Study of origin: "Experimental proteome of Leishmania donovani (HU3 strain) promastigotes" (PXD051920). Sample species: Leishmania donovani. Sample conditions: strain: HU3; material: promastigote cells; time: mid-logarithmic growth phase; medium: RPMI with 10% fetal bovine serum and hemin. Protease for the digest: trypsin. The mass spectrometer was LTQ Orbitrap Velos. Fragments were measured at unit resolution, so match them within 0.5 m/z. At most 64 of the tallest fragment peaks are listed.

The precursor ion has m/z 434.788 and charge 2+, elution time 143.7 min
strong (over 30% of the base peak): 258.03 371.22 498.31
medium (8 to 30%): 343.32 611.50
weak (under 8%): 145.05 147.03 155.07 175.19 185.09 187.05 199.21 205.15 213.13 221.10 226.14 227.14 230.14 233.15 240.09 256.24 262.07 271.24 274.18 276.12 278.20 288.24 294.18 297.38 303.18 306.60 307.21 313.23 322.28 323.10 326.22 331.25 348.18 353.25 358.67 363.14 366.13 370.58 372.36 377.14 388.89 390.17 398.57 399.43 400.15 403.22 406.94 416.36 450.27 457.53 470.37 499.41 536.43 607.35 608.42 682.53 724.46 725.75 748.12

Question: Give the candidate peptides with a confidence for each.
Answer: SGLLPLLR
Estimated confidence: 99%

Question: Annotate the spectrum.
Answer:
175.19: y(1)
240.09: b(3)-18
258.03: b(3)
288.24: y(2)
343.32: a(4)
371.22: b(4)
372.36: b(4) iso1
498.31: y(4)
499.41: y(4) iso1
611.50: y(5)
724.46: y(6)

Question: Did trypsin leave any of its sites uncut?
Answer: The peptide contains none.

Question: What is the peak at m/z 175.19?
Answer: At m/z 175.19 the ion is y(1), which denotes the last residue (R), charge 1+.

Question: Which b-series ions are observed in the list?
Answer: b3 and b4.